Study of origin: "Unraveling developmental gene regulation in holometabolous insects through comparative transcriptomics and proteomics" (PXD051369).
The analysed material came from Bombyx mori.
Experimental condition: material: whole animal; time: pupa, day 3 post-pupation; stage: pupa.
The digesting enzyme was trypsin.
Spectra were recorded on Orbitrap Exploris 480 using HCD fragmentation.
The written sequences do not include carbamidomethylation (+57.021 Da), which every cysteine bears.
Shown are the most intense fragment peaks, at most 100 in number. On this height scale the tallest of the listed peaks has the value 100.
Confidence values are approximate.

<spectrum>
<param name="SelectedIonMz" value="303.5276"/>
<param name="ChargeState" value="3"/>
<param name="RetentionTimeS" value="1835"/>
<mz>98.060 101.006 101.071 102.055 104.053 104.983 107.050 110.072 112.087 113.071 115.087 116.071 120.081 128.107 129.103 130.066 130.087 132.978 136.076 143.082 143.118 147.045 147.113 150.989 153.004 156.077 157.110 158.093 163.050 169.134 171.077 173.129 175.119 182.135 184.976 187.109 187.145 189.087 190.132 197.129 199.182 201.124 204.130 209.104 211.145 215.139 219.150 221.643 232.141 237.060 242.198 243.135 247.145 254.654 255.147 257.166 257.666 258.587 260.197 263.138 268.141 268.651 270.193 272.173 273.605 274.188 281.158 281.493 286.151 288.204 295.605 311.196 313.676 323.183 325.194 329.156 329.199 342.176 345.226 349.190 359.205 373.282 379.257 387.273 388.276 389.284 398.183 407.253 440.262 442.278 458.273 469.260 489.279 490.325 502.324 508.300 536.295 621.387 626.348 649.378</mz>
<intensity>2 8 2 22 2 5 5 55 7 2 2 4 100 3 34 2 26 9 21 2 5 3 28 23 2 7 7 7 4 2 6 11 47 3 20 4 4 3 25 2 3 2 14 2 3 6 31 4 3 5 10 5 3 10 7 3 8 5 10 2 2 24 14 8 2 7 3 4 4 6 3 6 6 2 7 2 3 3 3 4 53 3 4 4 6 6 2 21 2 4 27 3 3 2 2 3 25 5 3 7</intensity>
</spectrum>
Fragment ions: 147.113 [y1 +K], 260.197 [y2 +L], 373.282 [y3 +L], 187.145 [y3^2], 502.324 [y4 +E], 270.193 [b2 +RL], 407.253 [b3 +H], 204.130 [b3^2], 536.295 [b4 +E], 268.651 [b4^2], 649.378 [b5 +L], 325.194 [b5^2], 129.103 [y1-18], 130.087 [y1-17], 242.198 [a2], 379.257 [a3], 508.300 [a4], 621.387 [a5], 102.055 [imm. E], 110.072 [imm. H], 112.087 [imm. R-17]
Best candidate: RLHELLK (tentative); alternatively RIHELLK (tentative)
Leucine and isoleucine cannot be told apart here.
Neutral mass: 907.561 Da